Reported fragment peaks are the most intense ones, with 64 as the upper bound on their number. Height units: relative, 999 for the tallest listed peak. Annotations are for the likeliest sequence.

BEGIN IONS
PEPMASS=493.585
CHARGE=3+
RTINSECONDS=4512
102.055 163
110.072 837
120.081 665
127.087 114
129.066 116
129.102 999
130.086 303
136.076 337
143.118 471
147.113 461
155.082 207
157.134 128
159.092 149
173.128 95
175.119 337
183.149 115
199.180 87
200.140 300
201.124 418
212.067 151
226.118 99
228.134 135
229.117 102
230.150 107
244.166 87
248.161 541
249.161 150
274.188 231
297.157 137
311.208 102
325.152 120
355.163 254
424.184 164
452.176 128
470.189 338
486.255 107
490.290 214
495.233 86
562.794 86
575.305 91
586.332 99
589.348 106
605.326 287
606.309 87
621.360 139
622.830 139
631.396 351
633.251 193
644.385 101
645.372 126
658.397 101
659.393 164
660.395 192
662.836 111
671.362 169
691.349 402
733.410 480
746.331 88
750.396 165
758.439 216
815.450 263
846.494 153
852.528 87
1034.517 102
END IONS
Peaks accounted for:
y1 +K 147.113
y2 +T 248.161
y4 +LE 490.290
y6 +KD 733.410
y7 +I 846.494
y9++ +DY 562.794
y11++ +AE 662.836
y12++ +G 691.349
b2 +PG 155.082
b3 +A 226.118
b4 +E 355.163
b5 +D 470.189
b6 +Y 633.251
b7 +I 746.331
b9++ +KD 495.233
y1-H2O 129.102
y1-NH3 130.086
y2-H2O 230.150
b5-H2O 452.176
a2 127.087
internal KDLE 486.255
imm(E) 102.055
imm(Y) 136.076
Likeliest peptide: PGAEDYIKDLETK
Estimated confidence: 0.99
Elemental formula: C65H103N15O24
Bonds covered: 10 of 12
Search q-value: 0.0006
Protein's organism: Homo sapiens
Neutral mass: 1477.733 Da
Termini: one end was not made by the enzyme

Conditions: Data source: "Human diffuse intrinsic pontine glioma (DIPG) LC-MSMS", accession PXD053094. Species sampled: Homo sapiens. Recorded for this sample: material: anti-Flag immunoprecipitate from whole-cell lysate; extract: Flag affinity pull-down, SDS-PAGE gel bands. Cleavage enzyme: trypsin. Fragmentation by HCD; spectra measured on Q Exactive HF.